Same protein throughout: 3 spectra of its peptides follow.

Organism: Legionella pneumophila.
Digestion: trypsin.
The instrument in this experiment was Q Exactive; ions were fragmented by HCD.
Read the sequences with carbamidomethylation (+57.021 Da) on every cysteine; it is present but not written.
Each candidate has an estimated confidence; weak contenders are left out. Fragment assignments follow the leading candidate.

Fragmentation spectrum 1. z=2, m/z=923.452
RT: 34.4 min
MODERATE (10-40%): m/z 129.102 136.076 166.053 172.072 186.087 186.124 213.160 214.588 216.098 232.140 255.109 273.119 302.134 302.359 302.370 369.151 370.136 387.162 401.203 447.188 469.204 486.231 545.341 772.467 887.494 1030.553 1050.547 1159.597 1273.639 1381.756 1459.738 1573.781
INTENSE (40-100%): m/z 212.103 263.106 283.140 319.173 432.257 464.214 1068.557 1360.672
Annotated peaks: 232.140 is y2 +GR, 319.173 is y3 +S, 432.257 is y4 +L, 545.341 is y5 +I, 772.467 is y7 +NL, 887.494 is y8 +D, 1030.553 is y9 +E(me), 1159.597 is y10 +E, 1273.639 is y11 +N, 1360.672 is y12 +S, 1459.738 is y13 +V, 1573.781 is y14 +N, 172.072 is b2 +NG, 273.119 is b3 +T, 387.162 is b4 +N, 486.231 is b5 +V, 255.109 is b3-18, 369.151 is b4-18, 370.136 is b4-17, 469.204 is b5-17, 216.098 is internal TN
Proposed peptide: NGTNVSNEE(me)DNLILSGR
Probability: 0.90

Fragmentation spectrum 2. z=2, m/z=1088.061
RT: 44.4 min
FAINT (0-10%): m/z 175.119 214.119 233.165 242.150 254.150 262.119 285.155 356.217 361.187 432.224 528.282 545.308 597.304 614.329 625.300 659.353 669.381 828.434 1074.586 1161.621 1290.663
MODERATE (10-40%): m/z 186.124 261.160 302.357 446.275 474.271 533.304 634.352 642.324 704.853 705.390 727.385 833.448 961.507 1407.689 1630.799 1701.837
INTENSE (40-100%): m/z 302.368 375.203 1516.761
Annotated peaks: 175.119 is y1 +R, 446.275 is y4 +SAL, 533.304 is y5 +S, 634.352 is y6 +T, 705.390 is y7 +A, 833.448 is y8 +Q, 961.507 is y9 +Q, 1074.586 is y10 +L, 1161.621 is y11 +S, 1290.663 is y12 +E, 1516.761 is y14 +PE, 1630.799 is y15 +N, 1701.837 is y16 +A, 261.160 is b2 +LF, 375.203 is b3 +N, 474.271 is b4 +V, 545.308 is b5 +A, 659.353 is b6 +N, 528.282 is b5-17, 642.324 is b6-17, 233.165 is a2, 186.124 is internal NV-28, 214.119 is internal NV, 242.150 is internal LQ, 262.119 is internal FN, 285.155 is internal NVA, 361.187 is internal FNV, 432.224 is internal FNVA
Proposed peptide: LFNVANPEESLQQATSSALR
Probability: 0.99

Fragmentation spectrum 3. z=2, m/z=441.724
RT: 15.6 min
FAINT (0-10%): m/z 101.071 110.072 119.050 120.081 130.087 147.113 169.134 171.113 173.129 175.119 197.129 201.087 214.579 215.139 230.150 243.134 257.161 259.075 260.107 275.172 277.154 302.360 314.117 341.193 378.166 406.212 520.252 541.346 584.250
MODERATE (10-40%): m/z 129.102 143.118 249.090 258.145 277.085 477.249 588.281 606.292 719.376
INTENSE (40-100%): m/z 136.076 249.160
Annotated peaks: 147.113 is y1 +K, 275.172 is y2 +Q, 406.212 is y3 +M, 477.249 is y4 +A, 606.292 is y5 +E, 719.376 is y6 +L, 277.154 is b2 +YL, 129.102 is y1-18, 130.087 is y1-17, 257.161 is y2-18, 258.145 is y2-17, 588.281 is y5-18, 249.160 is a2, 201.087 is internal EA, 215.139 is internal LE-28, 243.134 is internal LE, 260.107 is internal MQ, 101.071 is Q immonium, 136.076 is Y immonium
Proposed peptide: YLEAMQK
Probability: 0.99

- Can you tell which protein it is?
  Protein HflK (hflK, A0A378K252).

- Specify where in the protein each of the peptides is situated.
  LFNVANPEESLQQATSSALR (151-170), YLEAMQK (304-310), NGTNVSNEEDNLILSGR (352-368).

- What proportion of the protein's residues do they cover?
  The covered part amounts to 44 of 380 residues (12%).